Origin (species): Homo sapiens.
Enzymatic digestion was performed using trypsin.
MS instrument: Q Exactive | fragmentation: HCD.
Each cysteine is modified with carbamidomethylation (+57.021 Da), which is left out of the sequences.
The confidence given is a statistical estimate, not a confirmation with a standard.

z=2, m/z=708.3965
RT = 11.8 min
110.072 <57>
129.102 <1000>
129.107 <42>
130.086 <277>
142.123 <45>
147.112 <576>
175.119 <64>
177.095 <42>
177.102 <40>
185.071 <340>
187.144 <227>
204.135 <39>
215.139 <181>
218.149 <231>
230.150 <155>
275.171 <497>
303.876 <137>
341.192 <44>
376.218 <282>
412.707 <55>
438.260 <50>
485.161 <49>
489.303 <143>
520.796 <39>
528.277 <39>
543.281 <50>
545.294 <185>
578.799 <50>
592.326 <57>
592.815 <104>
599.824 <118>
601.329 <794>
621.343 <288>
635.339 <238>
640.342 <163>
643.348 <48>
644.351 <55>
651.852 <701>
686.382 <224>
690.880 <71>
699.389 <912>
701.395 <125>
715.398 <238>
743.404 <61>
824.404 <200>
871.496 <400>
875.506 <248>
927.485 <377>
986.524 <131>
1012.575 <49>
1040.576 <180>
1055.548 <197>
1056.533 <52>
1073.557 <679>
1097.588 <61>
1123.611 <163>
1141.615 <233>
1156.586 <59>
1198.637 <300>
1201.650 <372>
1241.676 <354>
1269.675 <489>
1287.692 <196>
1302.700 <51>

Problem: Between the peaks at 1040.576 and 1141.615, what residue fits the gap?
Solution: The gap amounts to 101.039; the matching residue is threonine (T) at residue mass 101.048.

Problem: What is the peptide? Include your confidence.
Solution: LTKSDRPELTGAK, firm

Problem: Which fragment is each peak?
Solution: 147.112 y1 | 218.149 y2 | 275.171 y3 | 376.218 y4 | 489.303 y5 | 715.398 y7 | 871.496 y8 | 986.524 y9 | 1073.557 y10 | 1201.650 y11 | 601.329 y11++ | 1302.700 y12 | 651.852 y12++ | 215.139 b2 | 545.294 b5 | 701.395 b6 | 927.485 b8 | 1040.576 b9 | 1141.615 b10 | 1198.637 b11 | 599.824 b11++ | 1269.675 b12 | 635.339 b12++ | 129.102 y1-H2O | 130.086 y1-NH3 | 1055.548 y10-H2O | 1056.533 y10-NH3 | 528.277 y10-H2O++ | 592.326 y11-H2O++ | 592.815 y11-NH3++ | 1123.611 b10-H2O | 187.144 a2 | 1012.575 a9 | 1241.676 a12 | 699.389 precursor-H2O++ | 230.150 int. TK

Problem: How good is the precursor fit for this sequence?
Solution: The calculated m/z equals 708.3963; accordingly, the error equals +0.3 ppm.